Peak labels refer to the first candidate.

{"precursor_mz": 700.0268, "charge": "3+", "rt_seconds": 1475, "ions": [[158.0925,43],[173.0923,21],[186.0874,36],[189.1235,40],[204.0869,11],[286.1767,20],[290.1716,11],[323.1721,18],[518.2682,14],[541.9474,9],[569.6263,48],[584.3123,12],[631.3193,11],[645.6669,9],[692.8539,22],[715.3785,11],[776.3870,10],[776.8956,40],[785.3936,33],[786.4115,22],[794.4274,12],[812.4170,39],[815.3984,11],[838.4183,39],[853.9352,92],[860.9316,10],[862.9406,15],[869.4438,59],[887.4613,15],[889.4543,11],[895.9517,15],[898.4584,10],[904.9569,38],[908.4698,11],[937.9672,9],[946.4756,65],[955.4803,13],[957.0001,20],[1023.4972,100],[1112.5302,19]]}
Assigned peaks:
| m/z | ion |
|---|---|
| 158.0925 | a2 |
| 173.0923 | internal-AT |
| 186.0874 | b2 |
| 189.1235 | y2 |
| 290.1716 | y3 |
| 776.3870 | b15-H2O++ |
| 785.3936 | b15++ |
| 794.4274 | b8 |
| 860.9316 | b17-NH3++ |
| 869.4438 | b17++ |
| 895.9517 | b18-H2O++ |
| 904.9569 | b18++ |
| 908.4698 | b9 |
| 946.4756 | b19-H2O++ |
| 955.4803 | b19++ |
| 957.0001 | y19++ |
| 1023.4972 | b10 |
Interpretation: NAPGQRAVNDPKYGTPAATAV - 0.90
PTMs: none; Chemical formula: C90H144N28O30; Bonds covered: 8 of 20; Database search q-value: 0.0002; Species: Physcomitrium patens; Measured neutral mass: 2097.059 Da; Residues the ladder does not order: N1-A2, P3-V8, P11-T15, P16-A17, A20-V21

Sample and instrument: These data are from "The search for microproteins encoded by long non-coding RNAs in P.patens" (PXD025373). The sample was obtained from Physcomitrium patens. Endogenous peptide extraction as described previously; LC-MS/MS on a Q Exactive HF. Recorded for this sample: material: gametophore; extract: endogenous peptides. No digest: the peptides were measured without adding a protease. The spectra come from Q Exactive HF, and fragmentation was by HCD.